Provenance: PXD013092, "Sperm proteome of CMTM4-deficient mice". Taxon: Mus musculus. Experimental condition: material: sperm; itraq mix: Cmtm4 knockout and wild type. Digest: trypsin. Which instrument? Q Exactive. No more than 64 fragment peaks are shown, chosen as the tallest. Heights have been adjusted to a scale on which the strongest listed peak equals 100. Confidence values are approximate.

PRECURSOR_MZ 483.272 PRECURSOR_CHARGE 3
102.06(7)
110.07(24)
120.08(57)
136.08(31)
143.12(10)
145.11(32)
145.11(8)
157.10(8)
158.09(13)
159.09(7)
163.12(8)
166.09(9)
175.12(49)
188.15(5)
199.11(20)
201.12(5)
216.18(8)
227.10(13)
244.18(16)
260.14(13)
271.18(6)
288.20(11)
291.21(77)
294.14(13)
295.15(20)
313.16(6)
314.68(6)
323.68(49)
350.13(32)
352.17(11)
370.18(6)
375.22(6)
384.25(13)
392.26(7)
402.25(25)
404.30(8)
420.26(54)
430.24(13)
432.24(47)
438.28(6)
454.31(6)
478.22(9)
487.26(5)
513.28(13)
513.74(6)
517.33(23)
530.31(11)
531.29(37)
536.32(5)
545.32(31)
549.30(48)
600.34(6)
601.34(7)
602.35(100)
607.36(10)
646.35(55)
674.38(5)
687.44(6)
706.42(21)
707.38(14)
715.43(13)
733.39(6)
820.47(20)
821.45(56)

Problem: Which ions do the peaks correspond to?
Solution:
602.35: b5
291.21: y1
646.35: y4
420.26: y2
323.68: y4²⁺
549.30: y3
432.24: b3
531.29: y3-H2O
145.11: intact tag
545.32: b4
402.25: y2-H2O
517.33: a4
199.11: int PE-CO
244.18: b1
715.43: b6
227.10: int PE
216.18: a1
102.06: E immonium
733.39: y5
375.22: b2
314.68: y4-H2O²⁺
201.12: int LS

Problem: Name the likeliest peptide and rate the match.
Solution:
  [iTRAQ4plex]-VMGLGLSPEEK[iTRAQ4plex] (confidence 99%)

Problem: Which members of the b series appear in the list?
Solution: b1, b2, b3, b4, b5 and b6.

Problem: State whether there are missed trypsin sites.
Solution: Zero missed sites.

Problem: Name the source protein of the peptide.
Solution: Apoptosis-inducing factor 1, mitochondrial (Aifm1, Q9Z0X1), residues 98 to 108.